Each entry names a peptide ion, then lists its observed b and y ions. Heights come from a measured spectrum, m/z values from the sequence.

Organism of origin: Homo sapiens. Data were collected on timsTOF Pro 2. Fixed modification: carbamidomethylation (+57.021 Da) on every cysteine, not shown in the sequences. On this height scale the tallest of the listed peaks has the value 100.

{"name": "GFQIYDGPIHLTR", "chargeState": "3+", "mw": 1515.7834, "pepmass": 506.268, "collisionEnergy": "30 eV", "Mz": [276.167,333.156,368.727,389.251,397.238,454.751,526.310,536.283,592.825,609.303,639.394,736.446,793.468,908.495,1071.558,1184.642], "rel_int": [65.7,49.0,72.4,34.8,100.0,71.9,12.9,60.9,60.0,49.5,22.4,36.2,44.8,61.9,25.2,14.8], "label": ["y2","b3","y6^2+","y3","y7^2+","y8^2+","y4","y9^2+","y10^2+","b5","y5","y6","y7","y8","y9","y10"]}

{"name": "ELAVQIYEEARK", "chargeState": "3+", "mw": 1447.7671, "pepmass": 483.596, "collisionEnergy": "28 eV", "Mz": [374.251,398.203,454.745,503.294,518.775,568.309,603.828,632.336,795.400,908.484,946.488,1036.542], "rel_int": [100.0,58.8,35.3,73.5,61.8,46.6,58.3,42.7,9.3,61.8,11.8,32.3], "label": ["y3","y6^2+","y7^2+","y4","y8^2+","y9^2+","y10^2+","y5","y6","y7","b8","y8"]}

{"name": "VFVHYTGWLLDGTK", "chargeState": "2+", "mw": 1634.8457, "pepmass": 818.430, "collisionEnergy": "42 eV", "Mz": [247.144,248.160,305.182,346.213,420.209,483.271,533.293,646.335,646.377,747.382,804.404,832.456,889.478,990.483,990.525,1103.567,1153.589,1216.651,1290.648,1331.678,1388.700,1389.716], "rel_int": [58.7,60.8,58.2,35.4,40.2,65.1,44.4,100.0,40.2,49.7,28.6,52.4,66.7,34.4,89.9,46.0,42.3,10.6,31.2,26.5,12.7,30.7], "label": ["b2","y2","y3","b3","y4","b4","y5","b5","y6","b6","b7","y7","y8","b8","y9","b9","y10","b10","y11","b11","b12","y12"]}

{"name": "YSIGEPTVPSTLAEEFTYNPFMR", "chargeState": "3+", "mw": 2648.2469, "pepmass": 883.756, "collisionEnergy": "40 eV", "Mz": [550.251,550.281,647.304,664.324,827.387,847.420,901.925,928.435,1075.503,1316.673,1333.588,1404.625], "rel_int": [52.0,100.0,60.8,64.7,9.8,37.3,91.2,67.6,43.1,57.9,84.3,42.2], "label": ["b5","y4","b6","y5","y6","b8","y15^2+","y7","y8","b13","y10","y11"]}

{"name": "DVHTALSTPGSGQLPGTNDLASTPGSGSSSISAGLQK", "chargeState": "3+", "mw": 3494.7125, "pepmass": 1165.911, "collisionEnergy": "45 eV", "Mz": [603.346,637.330,638.331,688.854,724.362,803.462,824.431,825.410,1017.000,1018.001,1111.040,1123.069,1123.538,1251.596,1275.654,1303.620,1364.680,1376.702,1534.771], "rel_int": [11.2,27.0,100.0,44.7,28.4,28.8,56.7,51.6,37.7,42.3,43.7,40.5,32.1,4.2,20.0,50.7,14.0,48.8,11.6], "label": ["y6","b6","y14^2+","y15^2+","b7","y8","y18^2+","b8","b21^2+","y22^2+","b23^2+","y24^2+","b12","b13","y14","b28^2+","b14","y15","y17"]}

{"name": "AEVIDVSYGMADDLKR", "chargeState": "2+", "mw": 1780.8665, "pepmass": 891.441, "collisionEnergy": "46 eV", "Mz": [300.155,413.239,416.298,528.266,531.325,627.335,646.352,714.367,717.389,848.429,905.451,934.452,1065.492,1068.514,1155.546,1254.615,1369.642,1482.726], "rel_int": [30.2,32.7,32.7,100.0,53.3,47.2,46.2,69.3,35.2,24.6,39.7,14.1,22.1,35.2,32.2,51.8,32.7,44.7], "label": ["b3","b4","y3","b5","y4","b6","y5","b7","y6","y7","y8","b9","b10","y9","y10","y11","y12","y13"]}